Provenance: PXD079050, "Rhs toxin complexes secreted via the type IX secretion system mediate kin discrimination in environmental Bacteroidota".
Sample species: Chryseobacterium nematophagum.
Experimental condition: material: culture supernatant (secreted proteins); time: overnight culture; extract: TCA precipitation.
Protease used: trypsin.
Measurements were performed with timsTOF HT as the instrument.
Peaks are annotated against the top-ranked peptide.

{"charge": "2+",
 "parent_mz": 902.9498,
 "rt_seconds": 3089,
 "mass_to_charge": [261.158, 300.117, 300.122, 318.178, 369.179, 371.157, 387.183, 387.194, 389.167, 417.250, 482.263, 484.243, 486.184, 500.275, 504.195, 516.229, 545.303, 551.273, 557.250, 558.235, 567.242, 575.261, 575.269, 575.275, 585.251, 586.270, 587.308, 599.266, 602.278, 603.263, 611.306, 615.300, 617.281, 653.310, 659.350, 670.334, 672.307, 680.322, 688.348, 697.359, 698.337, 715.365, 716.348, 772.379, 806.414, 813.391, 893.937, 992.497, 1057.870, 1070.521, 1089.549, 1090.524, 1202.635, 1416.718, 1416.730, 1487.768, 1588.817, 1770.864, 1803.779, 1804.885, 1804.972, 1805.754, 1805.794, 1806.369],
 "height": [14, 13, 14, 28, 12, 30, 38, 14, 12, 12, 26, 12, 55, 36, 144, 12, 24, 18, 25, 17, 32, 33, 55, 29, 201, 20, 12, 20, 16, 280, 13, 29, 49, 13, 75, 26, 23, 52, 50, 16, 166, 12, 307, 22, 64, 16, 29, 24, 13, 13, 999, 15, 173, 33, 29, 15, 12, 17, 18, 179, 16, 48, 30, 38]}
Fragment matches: y3 = 261.158, b3-H2O = 300.117, y4 = 318.178, b4-H2O = 371.157, b4 = 389.167, y5 = 417.250, b5-H2O = 486.184, b5 = 504.195, y6 = 545.303, a6 = 575.269, b6-H2O = 585.251, b6 = 603.263, y7 = 659.350, a7 = 688.348, b7-H2O = 698.337, b7 = 716.348, PWFNQV internal = 772.379, y8 = 806.414, precursor-H2O(2+) = 893.937, y9 = 992.497, y10 = 1089.549, y11 = 1202.635, y13 = 1416.730, y14 = 1487.768, y15 = 1588.817, precursor = 1804.885
Possible peptides:
- SQ[Deamidated]TADVIPWFNQVGGGK	95%
Mods: deamidation on Q2
Calculated monoisotopic mass: 1803.8792 Da
Error: +3.3 ppm
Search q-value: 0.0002
Order not shown by the fragments: S1-Q2, G15-K17